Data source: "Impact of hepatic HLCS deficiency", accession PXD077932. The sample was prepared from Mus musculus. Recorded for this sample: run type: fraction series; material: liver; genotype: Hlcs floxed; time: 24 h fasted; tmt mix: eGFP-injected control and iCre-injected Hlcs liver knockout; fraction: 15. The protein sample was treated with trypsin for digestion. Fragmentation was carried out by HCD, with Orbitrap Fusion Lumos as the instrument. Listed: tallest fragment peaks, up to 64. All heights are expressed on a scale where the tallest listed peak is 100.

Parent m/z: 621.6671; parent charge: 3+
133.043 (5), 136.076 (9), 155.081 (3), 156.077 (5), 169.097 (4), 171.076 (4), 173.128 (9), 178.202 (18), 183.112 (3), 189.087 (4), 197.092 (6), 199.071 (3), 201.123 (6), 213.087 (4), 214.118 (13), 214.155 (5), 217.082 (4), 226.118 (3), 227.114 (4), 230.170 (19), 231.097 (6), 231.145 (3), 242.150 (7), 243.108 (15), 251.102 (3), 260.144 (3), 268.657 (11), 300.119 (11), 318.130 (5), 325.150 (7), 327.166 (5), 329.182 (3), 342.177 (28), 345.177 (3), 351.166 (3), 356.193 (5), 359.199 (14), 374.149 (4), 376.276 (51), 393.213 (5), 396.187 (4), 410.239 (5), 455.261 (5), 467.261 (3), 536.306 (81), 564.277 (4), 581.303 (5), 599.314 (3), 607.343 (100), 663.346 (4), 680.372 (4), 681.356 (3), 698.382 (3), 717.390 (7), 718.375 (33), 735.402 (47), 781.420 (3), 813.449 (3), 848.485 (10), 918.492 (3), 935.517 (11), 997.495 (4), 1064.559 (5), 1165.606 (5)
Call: VNQIGSVTESLQAC(cam)K(tmt), probability 0.70; VNQIGSVTESIQAC(cam)K(tmt), probability 0.30
I/L variants: identical fragment masses.
Peak identities (first sequence): y_1 +K(tmt) = 376.276 | y_2 +C(cam) = 536.306 | y_2(2+) = 268.657 | y_3 +A = 607.343 | y_4 +Q = 735.402 | y_5 +L = 848.485 | y_6 +S = 935.517 | y_7 +E = 1064.559 | y_8 +T = 1165.606 | b_2 +VN = 214.118 | b_3 +Q = 342.177 | b_4 +I = 455.261 | b_6 +GS = 599.314 | b_7 +V = 698.382 | y_2-17(2+) = 260.144 | y_4-18 = 717.390 | y_4-17 = 718.375 | y_6-17 = 918.492 | b_2-17 = 197.092 | b_3-17 = 325.150 | b_6-18 = 581.303 | b_7-18 = 680.372 | b_7-17 = 681.356 | b_8-18 = 781.420 | b_10-18 = 997.495 | VT-28 internal = 173.128 | VT-18 internal = 183.112 | ES-28 internal = 189.087 | ES-18 internal = 199.071 | VT internal = 201.123 | TE-18 internal = 213.087 | QI-28 internal = 214.155 | ES internal = 217.082 | TE internal = 231.097 | QI internal = 242.150 | NQ internal = 243.108 | TES-18 internal = 300.119 | TES internal = 318.130 | SLQ internal = 329.182 | GSVT internal = 345.177 | NQI internal = 356.193 | imm(C(cam)) = 133.043 | cleaved tag = 230.170